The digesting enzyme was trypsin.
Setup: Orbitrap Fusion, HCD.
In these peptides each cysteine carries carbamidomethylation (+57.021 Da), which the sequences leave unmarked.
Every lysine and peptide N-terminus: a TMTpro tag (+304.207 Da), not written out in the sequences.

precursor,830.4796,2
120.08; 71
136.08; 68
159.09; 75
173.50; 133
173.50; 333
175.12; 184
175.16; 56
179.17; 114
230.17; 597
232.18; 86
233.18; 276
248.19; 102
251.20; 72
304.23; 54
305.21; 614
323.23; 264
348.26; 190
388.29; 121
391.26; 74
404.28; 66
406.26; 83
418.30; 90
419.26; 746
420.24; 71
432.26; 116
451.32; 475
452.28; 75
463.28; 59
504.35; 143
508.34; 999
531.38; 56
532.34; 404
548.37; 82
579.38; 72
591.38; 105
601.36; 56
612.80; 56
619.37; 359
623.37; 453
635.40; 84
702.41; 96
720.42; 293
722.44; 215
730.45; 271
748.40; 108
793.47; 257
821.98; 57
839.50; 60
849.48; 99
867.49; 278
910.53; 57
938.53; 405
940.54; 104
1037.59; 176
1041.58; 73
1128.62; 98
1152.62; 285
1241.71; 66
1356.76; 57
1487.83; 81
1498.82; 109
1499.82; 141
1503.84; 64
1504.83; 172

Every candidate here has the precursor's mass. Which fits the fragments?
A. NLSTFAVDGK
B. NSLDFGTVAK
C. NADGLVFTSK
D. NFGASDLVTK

A
The matched b and y ions number 17 for A, 5 for B, 3 for C and 3 for D.

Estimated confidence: 0.99
Interpreted peaks:
120.08  Imm-F
305.21  cleaved tag
391.26  a1
419.26  b1
451.32  y1
504.35  a2
508.34  y2
532.34  b2
591.38  a3
601.36  b3-H2O
619.37  b3
623.37  y3
702.41  b4-H2O
720.42  b4
722.44  y4
793.47  y5
839.50  a5
849.48  b5-H2O
867.49  b5
910.53  a6
938.53  b6
940.54  y6
1037.59  b7
1041.58  y7
1128.62  y8
1152.62  b8
1241.71  y9